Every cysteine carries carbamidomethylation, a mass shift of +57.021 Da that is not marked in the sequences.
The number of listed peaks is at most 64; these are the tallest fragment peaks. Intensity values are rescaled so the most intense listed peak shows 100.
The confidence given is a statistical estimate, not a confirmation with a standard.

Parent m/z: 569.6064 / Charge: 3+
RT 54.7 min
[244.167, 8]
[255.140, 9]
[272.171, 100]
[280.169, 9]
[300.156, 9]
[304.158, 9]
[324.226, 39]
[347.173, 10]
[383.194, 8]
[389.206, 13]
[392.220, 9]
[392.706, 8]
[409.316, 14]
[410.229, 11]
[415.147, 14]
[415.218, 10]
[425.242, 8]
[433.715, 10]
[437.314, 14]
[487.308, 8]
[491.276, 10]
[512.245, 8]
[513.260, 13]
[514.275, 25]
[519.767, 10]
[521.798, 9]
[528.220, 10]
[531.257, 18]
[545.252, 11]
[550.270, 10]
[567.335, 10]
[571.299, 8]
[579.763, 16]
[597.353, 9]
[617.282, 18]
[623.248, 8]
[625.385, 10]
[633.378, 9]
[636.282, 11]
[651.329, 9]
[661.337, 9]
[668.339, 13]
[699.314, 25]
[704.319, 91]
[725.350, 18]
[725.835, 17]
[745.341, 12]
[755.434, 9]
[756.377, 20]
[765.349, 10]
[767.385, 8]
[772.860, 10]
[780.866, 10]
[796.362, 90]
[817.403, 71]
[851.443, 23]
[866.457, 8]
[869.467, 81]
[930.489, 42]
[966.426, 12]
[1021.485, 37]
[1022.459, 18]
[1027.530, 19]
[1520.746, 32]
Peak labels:
699.314 y_5
796.362 y_6 +P
1021.485 y_8 +PQ
579.763 y_9 2+ +H
725.350 y_11 2+ +YK
1520.746 y_12 +A
668.339 b_5-H2O
383.194 b_6-H2O 2+
Proposed peptide: WAYKHPQPDDFFR
Posterior probability: 0.99
Modifications: none | Molecular formula: C82H107N21O20 | Monoisotopic mass: 1705.8001 Da | Precursor error: -1.6 ppm | Matched intensity: 19% | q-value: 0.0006 | Precursor neutral mass: 1705.797 Da

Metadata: Taxonomy: Flavobacterium johnsoniae. The study asks what the TamA-like lipoprotein TamL does in the Bacteroidota Flavobacterium johnsoniae, using an IPTG-controlled TamL depletion strain. Cells were grown with IPTG (TamL expressed) or without it (TamL depleted), and outer membrane fractions and outer membrane vesicles were compared by label-free proteomics, with lipidomics and pull-downs as further analyses. Conditions of this sample: medium: CYE medium. The protease here was trypsin. Instrument of acquisition: timsTOF Pro.